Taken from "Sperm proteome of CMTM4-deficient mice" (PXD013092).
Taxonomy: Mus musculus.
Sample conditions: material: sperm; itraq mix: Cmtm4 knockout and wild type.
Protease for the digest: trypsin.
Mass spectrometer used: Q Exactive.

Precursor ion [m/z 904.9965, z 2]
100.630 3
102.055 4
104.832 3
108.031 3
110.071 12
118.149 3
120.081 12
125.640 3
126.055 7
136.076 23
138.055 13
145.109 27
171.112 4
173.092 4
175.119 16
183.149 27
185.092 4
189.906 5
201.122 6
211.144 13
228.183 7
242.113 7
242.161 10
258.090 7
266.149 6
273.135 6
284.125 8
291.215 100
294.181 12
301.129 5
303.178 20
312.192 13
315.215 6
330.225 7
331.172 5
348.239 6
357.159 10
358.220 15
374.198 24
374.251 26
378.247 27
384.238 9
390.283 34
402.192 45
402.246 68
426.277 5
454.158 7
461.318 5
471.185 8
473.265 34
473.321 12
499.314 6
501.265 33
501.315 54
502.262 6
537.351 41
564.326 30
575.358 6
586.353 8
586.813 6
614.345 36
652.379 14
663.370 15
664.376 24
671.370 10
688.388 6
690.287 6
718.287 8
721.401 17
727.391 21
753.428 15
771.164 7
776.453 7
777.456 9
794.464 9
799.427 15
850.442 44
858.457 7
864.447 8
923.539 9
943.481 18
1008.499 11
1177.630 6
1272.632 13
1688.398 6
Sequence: (itraq4)-PC(cam)VLGQSGITDFVK(itraq4)
Confidence: 0.99
Modified residues: an iTRAQ 4-plex tag on the N-terminus, carbamidomethylation on C2 and an iTRAQ 4-plex tag on K14
Formula: C75[13C]6H133N19[15N]2O23S
Theoretical neutral mass: 1807.9746 Da
Share of listed intensity explained: 40%
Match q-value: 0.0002
Taxon: Mus musculus
Precursor neutral mass: 1807.978 Da
Cleavage: one end was not made by the enzyme
Order not shown by the fragments: none
Labelled peaks:
mz,ion
120.081,Imm-F
145.109,whole tag
242.161,b1
291.215,y1
374.198,a2
390.283,y2
402.192,b2
473.265,a3
501.265,b3
537.351,y3
586.353,a4
614.345,b4
652.379,y4
671.370,b5
753.428,y5
799.427,b6
923.539,y7
943.481,b8
1177.630,y10-H2O
1272.632,b11